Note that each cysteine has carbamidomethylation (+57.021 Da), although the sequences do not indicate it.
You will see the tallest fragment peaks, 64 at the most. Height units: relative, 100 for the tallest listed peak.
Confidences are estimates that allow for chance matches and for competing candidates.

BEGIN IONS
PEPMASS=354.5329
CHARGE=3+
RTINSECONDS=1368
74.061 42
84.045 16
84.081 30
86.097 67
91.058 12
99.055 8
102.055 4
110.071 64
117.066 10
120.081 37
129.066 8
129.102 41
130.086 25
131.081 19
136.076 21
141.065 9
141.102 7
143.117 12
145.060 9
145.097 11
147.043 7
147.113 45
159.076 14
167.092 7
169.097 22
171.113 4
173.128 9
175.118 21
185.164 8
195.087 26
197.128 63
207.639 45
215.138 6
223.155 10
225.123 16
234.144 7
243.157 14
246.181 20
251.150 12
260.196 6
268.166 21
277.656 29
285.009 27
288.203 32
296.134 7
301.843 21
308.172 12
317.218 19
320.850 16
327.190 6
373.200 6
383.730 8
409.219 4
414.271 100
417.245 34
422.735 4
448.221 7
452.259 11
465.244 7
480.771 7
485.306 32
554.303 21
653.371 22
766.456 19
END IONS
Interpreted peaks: [(175.118, "y1"), (288.203, "y2"), (417.245, "y3"), (554.303, "y4"), (277.656, "y4++"), (653.371, "y5"), (327.190, "y5++"), (766.456, "y6"), (383.730, "y6++"), (452.259, "y7++"), (301.843, "y7+++"), (480.771, "y8++"), (320.850, "y8+++"), (159.076, "b2"), (296.134, "b3"), (409.219, "b4"), (141.065, "b2-H2O"), (74.061, "a1"), (131.081, "a2"), (308.172, "int. GHL"), (84.045, "immonium E-H2O"), (86.097, "immonium L/I"), (102.055, "immonium E"), (110.071, "immonium H")]
Interpretation: TGHLVHELR (99%)
Modified residues: none
Formula: C46H76N16O13
Calculated monoisotopic mass: 1060.5778 Da
Precursor error: -0.9 ppm
Matched intensity: 39%
Cleavages seen: 8 of 8
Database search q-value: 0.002
From protein: Uncharacterized protein (100115937, A0A7M7GG25)
Measured neutral mass: 1060.577 Da
Residues the ladder does not order: none

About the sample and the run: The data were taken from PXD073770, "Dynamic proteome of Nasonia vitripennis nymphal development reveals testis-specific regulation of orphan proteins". Taxon: Nasonia vitripennis. The digesting enzyme was trypsin. Which instrument? Q Exactive HF.